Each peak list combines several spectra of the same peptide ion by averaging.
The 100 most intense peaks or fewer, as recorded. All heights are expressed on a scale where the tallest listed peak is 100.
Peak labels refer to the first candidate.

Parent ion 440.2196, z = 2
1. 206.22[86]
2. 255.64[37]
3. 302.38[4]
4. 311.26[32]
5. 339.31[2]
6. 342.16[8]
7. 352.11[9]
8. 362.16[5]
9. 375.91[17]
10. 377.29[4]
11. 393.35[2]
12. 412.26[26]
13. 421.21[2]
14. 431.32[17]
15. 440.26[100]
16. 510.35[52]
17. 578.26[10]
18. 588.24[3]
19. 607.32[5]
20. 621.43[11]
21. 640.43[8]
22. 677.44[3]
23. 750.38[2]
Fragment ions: y4+ at 510.35, y4++ at 255.64, y3-H2O+ at 393.35, y5-H2O+ at 621.43, y6-H2O+ at 750.38, y6-H2O++ at 375.91, b3-H2O+ at 352.11, b5-H2O+ at 588.24, a3+ at 342.16, a5+ at 578.26, a6+ at 677.44, precursor-H2O++ at 431.32
Likeliest peptide: Q[Gln->pyro-Glu]EEVHVR (low, 60%) or anything else (low, 40%)

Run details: Source organism: Escherichia coli. The experiment used HCD for fragmentation. The fragment scans are low resolution (about ±0.5 m/z).